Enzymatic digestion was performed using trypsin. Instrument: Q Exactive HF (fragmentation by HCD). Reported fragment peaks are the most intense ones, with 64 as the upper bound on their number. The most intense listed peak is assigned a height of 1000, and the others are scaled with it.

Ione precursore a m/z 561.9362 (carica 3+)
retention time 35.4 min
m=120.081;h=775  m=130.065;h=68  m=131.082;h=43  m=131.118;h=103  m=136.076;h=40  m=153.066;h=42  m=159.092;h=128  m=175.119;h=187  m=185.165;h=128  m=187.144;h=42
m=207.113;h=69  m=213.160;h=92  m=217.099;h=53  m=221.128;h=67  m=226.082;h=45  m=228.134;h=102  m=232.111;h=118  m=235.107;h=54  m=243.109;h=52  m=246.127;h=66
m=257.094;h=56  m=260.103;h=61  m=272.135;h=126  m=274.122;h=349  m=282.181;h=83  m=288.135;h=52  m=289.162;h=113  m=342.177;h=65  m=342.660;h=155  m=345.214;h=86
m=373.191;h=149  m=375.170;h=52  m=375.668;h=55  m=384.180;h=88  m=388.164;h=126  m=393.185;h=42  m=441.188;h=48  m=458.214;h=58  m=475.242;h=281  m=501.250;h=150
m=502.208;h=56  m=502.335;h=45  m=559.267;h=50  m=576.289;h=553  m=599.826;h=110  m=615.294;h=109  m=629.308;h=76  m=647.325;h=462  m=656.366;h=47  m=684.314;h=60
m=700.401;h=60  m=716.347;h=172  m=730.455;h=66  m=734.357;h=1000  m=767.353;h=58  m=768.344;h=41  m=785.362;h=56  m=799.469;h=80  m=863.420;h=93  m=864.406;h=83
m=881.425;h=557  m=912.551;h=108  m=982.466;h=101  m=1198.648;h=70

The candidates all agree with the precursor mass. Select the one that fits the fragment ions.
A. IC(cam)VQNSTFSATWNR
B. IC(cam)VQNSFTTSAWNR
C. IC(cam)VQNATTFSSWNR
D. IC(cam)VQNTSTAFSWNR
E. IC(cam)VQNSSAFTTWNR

Result: A, IC(cam)VQNSTFSATWNR. Matches among the b and y ions: 12 for A, 9 for B, 7 for C, 9 for D and 9 for E.

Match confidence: confident, 99%
Fragment matches:
y1: 175.119
y2: 289.162
y3: 475.242
y4: 576.289
y5: 647.325
y6: 734.357
y7: 881.425
y8: 982.466
b2: 274.122
b3: 373.191
b4: 501.250
b5: 615.294
y2-NH3: 272.135
y3-NH3: 458.214
y4-NH3: 559.267
y6-H2O: 716.347
y7-H2O: 863.420
y7-NH3: 864.406
b6-H2O: 684.314
b7-H2O: 785.362
a2: 246.127
int FS-CO: 207.113
int FS-H2O: 217.099
int VQ: 228.134
int FS: 235.107
int QN: 243.109
int TW: 288.135
int VQN: 342.177
int C(cam)VQ: 388.164
int C(cam)VQN: 502.208
imm(F): 120.081
imm(W): 159.092